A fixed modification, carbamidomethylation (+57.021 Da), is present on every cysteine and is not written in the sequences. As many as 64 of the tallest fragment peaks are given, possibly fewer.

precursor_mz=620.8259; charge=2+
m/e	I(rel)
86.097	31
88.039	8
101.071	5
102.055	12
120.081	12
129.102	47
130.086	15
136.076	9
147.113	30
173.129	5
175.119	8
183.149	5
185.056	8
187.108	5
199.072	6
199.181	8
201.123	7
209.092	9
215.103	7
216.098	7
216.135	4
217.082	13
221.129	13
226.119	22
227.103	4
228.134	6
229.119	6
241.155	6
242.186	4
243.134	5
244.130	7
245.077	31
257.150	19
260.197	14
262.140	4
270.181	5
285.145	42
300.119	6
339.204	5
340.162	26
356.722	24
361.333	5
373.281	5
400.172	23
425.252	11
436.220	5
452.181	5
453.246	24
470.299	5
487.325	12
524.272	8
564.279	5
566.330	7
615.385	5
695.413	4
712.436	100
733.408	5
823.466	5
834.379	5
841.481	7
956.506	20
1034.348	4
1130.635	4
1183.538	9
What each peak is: -
Candidates: unassigned
Observed mass: 1239.637 Da

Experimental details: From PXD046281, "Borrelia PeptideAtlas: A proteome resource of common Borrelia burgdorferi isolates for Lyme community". The analysed material came from Borreliella burgdorferi. Conditions of this sample: run type: fraction series; strain: B31-5A4; extract: total proteome, high pH reversed-phase fractionation; fraction: fraction 14.